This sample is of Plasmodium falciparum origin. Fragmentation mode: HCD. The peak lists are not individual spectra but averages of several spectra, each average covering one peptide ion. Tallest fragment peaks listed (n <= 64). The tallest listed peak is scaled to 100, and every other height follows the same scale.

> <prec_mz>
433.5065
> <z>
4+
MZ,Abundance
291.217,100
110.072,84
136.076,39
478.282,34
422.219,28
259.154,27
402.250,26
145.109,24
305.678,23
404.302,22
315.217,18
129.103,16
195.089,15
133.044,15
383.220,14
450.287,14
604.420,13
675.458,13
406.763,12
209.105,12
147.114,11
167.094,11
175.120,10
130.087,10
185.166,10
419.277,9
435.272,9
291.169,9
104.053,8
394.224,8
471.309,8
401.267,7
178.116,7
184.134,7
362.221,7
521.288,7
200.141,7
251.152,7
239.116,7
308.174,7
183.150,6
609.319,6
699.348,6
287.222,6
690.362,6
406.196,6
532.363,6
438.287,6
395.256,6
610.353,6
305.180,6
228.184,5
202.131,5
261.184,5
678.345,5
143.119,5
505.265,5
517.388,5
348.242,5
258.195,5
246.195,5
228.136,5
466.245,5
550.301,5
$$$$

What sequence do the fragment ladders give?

Precursor m/z 433.5065 at 4+ works out to 1729.997 Da neutral mass.

For the y series, read from the C-terminus and start from water plus a proton (19.018):
y1 291.217: +272.199 = K(+144.10)
y2 404.302: +113.085 = L/I
y3 517.388: +113.086 = L/I
y4 604.420: +87.032 = S
y5 675.458: +71.038 = A
What is left from the last y ion to MH+: 1055.55 = unidentified residues

b-ion ladder, read starting at the N-terminus, from a single proton (1.007):
b1 259.154: +258.147 = N with the terminal +144.10
b2 422.219: +163.065 = Y
b3 521.288: +99.069 = V

From b 521.288, y 675.458 and the neutral mass: 535.27 = unidentified residues

That gives (+144.10)-NYV{535.27}ASLLK(+144.10); these steps do not settle the rest. Read L as L or I.

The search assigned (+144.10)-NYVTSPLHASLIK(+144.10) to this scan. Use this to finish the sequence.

535.27 = TSPLH (calculated 535.275)
The whole peptide comes to 1729.997 Da, against 1729.997 measured.

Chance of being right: 99%
Peak assignments:
110.072: imm(H)
136.076: imm(Y)
145.109: tag ion
209.105: internal HA
251.152: internal LH
259.154: b1
291.217: y1
394.224: a2
404.302: y2
406.763: y6 2+
422.219: b2
517.388: y3
521.288: b3
604.420: y4
675.458: y5